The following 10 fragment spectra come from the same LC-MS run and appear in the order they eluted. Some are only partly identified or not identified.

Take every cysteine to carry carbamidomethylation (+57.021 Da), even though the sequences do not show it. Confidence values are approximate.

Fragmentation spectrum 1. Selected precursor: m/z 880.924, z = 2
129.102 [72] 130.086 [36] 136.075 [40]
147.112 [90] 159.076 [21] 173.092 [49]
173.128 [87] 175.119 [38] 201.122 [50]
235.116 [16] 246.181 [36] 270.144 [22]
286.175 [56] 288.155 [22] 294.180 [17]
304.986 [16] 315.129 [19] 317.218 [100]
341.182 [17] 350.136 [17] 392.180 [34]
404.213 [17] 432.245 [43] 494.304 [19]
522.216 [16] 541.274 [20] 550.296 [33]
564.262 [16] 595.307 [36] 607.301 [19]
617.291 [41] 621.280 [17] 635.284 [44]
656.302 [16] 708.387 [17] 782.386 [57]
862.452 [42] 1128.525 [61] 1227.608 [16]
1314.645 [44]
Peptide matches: {"SISASSVGSSLQDHQEK isolated at M+1": 0.99}
Explained intensity: 40%
From protein: Centrosomal protein of 68 kDa (Cep68, Q8C0D9)
Order taken from the database: S1-I2, A4-S5, G8-Q12, Q15-E16
Annotated peaks: 129.102 (y1-H2O); 130.086 (y1-NH3); 147.112 (y1); 173.128 (a2); 201.122 (b2); 270.144 (b3-H2O); 288.155 (b3); 341.182 (b4-H2O); 404.213 (y3); 541.274 (y4); 656.302 (y5); 1128.525 (y10); 1227.608 (y11); 1314.645 (y12)

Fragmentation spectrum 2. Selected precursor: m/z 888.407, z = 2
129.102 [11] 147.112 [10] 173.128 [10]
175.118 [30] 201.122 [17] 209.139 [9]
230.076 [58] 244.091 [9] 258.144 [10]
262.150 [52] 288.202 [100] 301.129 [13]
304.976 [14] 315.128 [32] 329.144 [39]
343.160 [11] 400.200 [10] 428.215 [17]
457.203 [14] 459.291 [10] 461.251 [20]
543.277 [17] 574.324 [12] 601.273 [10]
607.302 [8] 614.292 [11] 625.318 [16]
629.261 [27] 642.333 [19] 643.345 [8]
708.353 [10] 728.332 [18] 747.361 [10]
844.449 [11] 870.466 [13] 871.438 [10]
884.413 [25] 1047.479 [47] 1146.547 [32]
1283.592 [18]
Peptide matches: {"DNVYHVYHNTEDLR isolated at M+1": 0.99}
Explained intensity: 50%
From protein: Paladin (Pald1, P70261)
Order taken from the database: D1-N2, Y4-H5, N9-D12
Annotated peaks: 175.118 (y1); 230.076 (b2); 288.202 (y2); 301.129 (internal YH); 329.144 (b3); 601.273 (a5); 629.261 (b5); 728.332 (b6); 747.361 (y6); 884.413 (y7); 1047.479 (y8); 1146.547 (y9)

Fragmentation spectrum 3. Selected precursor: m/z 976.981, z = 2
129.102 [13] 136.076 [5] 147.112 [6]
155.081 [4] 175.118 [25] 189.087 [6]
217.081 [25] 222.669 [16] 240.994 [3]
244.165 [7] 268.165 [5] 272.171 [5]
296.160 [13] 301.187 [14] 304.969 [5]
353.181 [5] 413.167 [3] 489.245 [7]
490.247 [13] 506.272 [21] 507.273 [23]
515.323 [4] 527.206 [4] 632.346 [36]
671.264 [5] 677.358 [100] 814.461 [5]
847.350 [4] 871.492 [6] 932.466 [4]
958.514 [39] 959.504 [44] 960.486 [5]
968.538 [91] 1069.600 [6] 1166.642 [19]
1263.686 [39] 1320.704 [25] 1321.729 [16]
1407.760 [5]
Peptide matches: {"SEVDGGSGPPTPGPTTTLGPK isolated at M+1": 0.99}
Explained intensity: 51%
Order taken from the database: S1-E2, V3-G6, P14-T16, T17-L18
Annotated peaks: 129.102 (y1-H2O); 147.112 (y1); 155.081 (internal GP); 189.087 (a2); 217.081 (b2); 244.165 (y2); 268.165 (internal LGP); 296.160 (internal PPT); 301.187 (y3); 353.181 (internal GPPT); 413.167 (b4-H2O); 515.323 (y5); 527.206 (b6-H2O); 632.346 (y13(2+)); 671.264 (b8-H2O); 814.461 (y8); 871.492 (y9); 968.538 (y10); 1069.600 (y11); 1166.642 (y12); 1263.686 (y13); 1320.704 (y14); 1407.760 (y15)

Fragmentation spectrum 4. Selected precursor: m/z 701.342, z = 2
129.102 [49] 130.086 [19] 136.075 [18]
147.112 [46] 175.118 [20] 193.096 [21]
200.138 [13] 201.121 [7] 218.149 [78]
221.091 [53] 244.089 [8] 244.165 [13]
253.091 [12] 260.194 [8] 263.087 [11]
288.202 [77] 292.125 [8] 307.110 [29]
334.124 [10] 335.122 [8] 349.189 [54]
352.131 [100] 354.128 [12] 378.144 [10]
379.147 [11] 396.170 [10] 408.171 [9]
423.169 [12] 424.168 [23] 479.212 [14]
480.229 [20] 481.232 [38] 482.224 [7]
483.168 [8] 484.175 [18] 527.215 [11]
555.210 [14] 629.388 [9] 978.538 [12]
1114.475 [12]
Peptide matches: {"HN[Deamidated]GNPHDLLDIR": 0.65, "something else": 0.35}
Annotated peaks: 175.118 (y1); 253.091 (b2); 288.202 (y2); 378.144 (b7-H2O(2+)); 629.388 (y5); 978.538 (y8); 1114.475 (b10)

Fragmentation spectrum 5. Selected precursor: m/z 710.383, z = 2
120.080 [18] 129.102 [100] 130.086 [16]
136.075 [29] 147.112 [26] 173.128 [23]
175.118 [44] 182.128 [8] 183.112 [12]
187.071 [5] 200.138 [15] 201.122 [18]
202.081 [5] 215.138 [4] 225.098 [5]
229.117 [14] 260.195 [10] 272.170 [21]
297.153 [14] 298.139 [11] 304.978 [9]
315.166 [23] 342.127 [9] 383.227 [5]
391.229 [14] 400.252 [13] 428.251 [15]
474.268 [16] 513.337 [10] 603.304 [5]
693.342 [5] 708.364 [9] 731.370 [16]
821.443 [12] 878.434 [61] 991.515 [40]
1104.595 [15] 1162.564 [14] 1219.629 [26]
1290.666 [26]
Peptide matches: {"KADIIFQEGIER isolated at M+1": 0.99}
Explained intensity: 56%
From protein: Mitotic checkpoint serine/threonine-protein kinase BUB1 beta (Bub1b, Q9Z1S0)
Order taken from the database: G9-E11
Annotated peaks: 120.080 (imm. F); 175.118 (y1); 182.128 (b2-H2O); 183.112 (b2-NH3); 187.071 (internal AD); 200.138 (b2); 201.122 (internal DI-CO); 229.117 (internal DI); 297.153 (b3-H2O); 298.139 (b3-NH3); 315.166 (b3); 400.252 (a4); 428.251 (b4); 474.268 (y4); 603.304 (y5); 731.370 (y6); 878.434 (y7); 991.515 (y8); 1104.595 (y9); 1219.629 (y10); 1290.666 (y11)

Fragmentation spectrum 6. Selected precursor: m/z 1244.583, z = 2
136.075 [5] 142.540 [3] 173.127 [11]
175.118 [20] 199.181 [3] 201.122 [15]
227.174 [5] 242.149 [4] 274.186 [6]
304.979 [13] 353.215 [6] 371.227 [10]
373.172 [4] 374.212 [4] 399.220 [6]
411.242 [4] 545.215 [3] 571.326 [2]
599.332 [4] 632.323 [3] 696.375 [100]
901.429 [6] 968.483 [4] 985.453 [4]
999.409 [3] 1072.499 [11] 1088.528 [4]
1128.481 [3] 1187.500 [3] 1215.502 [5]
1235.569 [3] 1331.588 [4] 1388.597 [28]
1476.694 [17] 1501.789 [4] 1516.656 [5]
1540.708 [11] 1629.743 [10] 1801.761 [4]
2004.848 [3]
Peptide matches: {"SLLGLDSGDLQGGSDSSSDPSTHVR isolated at M+1": 0.99}
Explained intensity: 74%
From protein: Tuberin (Tsc2, Q61037)
Order taken from the database: S1-L2, L3-G4, L5-D6, G8-D9, G13-D15, S17-D19, P20-T22
Annotated peaks: 173.127 (a2); 175.118 (y1); 199.181 (internal LL-CO); 201.122 (b2); 227.174 (internal LL); 242.149 (internal LQ); 274.186 (y2); 353.215 (b4-H2O); 371.227 (b4); 373.172 (internal GLDS); 399.220 (internal LGLD); 411.242 (y3); 599.332 (b6); 696.375 (y6); 985.453 (y9); 1072.499 (y10); 1235.569 (p-NH3(2+)); 1331.588 (y13); 1388.597 (y14); 1516.656 (y15); 1629.743 (y16); 1801.761 (y18)

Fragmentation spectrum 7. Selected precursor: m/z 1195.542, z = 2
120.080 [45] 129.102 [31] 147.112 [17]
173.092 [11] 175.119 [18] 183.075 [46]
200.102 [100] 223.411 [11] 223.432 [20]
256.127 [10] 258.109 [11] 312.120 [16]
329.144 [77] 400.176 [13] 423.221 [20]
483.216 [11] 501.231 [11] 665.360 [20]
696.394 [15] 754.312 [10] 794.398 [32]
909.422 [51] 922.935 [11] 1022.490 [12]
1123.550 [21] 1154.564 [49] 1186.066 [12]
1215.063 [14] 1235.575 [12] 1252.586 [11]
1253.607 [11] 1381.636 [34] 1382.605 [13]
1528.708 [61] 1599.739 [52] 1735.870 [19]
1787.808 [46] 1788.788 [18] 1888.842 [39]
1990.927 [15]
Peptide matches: {"AQEATTGMAFEETIDENKFEK isolated at M+1": 0.99}
Explained intensity: 75%
From protein: 17S U2 SnRNP complex component HTATSF1 (Htatsf1, Q8BGC0)
Order taken from the database: A1-Q2, G7-M8, N17-K18, F19-E20
Annotated peaks: 120.080 (imm. F); 129.102 (y1-H2O); 147.112 (y1); 173.092 (internal AT); 183.075 (b2-NH3); 200.102 (b2); 312.120 (b3-NH3); 329.144 (b3); 400.176 (b4); 423.221 (y3); 483.216 (b5-H2O); 501.231 (b5); 665.360 (y5); 794.398 (y6); 909.422 (y7); 1022.490 (y8); 1123.550 (y9); 1235.575 (y10-NH3); 1252.586 (y10); 1381.636 (y11); 1528.708 (y12); 1599.739 (y13); 1787.808 (y15); 1888.842 (y16)

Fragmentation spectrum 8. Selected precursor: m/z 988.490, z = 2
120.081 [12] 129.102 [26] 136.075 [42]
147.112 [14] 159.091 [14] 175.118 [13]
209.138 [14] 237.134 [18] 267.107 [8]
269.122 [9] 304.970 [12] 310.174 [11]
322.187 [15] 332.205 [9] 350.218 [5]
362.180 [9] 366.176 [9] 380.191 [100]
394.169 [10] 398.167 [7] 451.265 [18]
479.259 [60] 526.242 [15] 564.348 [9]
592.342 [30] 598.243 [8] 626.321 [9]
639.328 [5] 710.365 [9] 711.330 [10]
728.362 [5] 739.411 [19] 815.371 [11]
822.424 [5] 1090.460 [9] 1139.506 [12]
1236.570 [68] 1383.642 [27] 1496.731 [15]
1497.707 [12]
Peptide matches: {"LEHVIFPGAGDEAISEYK isolated at M+1": 0.99}
Explained intensity: 79%
From protein: Dedicator of cytokinesis protein 1 (Dock1, Q8BUR4)
Order taken from the database: L1-H3, G8-E12, S15-E16
Annotated peaks: 120.081 (imm. F); 129.102 (y1-H2O); 136.075 (imm. Y); 147.112 (y1); 209.138 (internal HV-CO); 237.134 (internal HV); 267.107 (internal EH); 310.174 (y2); 350.218 (internal HVI); 362.180 (b3-H2O); 366.176 (internal EHV); 380.191 (b3); 398.167 (internal PGAGD); 451.265 (a4); 479.259 (b4); 526.242 (y4); 564.348 (a5); 592.342 (b5); 639.328 (y5); 710.365 (y6); 739.411 (b6); 1139.506 (y11); 1236.570 (y12); 1383.642 (y13); 1496.731 (y14)

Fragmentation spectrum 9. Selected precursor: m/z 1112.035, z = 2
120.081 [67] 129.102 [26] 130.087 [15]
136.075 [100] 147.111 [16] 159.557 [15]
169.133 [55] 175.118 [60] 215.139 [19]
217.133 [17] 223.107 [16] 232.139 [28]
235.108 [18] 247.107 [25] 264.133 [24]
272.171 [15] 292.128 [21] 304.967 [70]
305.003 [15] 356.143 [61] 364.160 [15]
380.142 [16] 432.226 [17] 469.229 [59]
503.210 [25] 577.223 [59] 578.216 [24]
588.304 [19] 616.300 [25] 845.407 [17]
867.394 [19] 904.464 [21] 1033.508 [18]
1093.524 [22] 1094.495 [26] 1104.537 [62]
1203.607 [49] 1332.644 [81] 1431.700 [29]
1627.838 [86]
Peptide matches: {"QYSTDPVVEVAETCQLAVGR isolated at M+1": 0.99}
Explained intensity: 46%
From protein: Deoxyhypusine hydroxylase (Dohh, Q99LN9)
Order taken from the database: Q1-Y2, S3-D5, P6-V7, T13-V18
Annotated peaks: 136.075 (imm. Y); 175.118 (y1); 232.139 (y2); 264.133 (a2); 292.128 (b2); 577.223 (b5-H2O); 904.464 (y8); 1033.508 (y9); 1104.537 (y10); 1203.607 (y11); 1332.644 (y12); 1431.700 (y13); 1627.838 (y15)

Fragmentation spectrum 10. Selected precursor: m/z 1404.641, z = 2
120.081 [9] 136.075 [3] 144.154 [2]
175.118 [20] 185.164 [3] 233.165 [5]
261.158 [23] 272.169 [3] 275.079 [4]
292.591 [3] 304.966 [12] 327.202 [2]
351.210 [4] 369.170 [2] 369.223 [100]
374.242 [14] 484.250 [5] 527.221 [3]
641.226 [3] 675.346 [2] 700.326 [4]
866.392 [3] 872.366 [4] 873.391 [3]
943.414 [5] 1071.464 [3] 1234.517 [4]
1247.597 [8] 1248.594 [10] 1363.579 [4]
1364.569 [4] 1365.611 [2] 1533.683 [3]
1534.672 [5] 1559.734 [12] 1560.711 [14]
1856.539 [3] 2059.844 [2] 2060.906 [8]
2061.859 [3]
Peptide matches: {"FILVNCPWNEGIEYQAGDTDDPPR isolated at M+2": 0.95}
Explained intensity: 68%
Order taken from the database: F1-I2, V4-E10, G11-I12, G17-D18, T19-D20
Annotated peaks: 120.081 (imm. F); 136.075 (imm. Y); 175.118 (y1); 233.165 (a2); 261.158 (b2); 272.169 (y2); 275.079 (internal NC); 327.202 (internal LVN); 351.210 (y3-H2O); 369.223 (y3); 374.242 (b3); 484.250 (y4); 527.221 (internal PWNE); 700.326 (y6); 872.366 (y8); 943.414 (y9); 1071.464 (y10); 1234.517 (y11); 1363.579 (y12); 1533.683 (y14)

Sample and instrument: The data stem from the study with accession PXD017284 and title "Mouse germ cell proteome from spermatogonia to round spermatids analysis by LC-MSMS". The sample is from Mus musculus. Protease: trypsin. Spectra were recorded on Q Exactive HF using HCD fragmentation.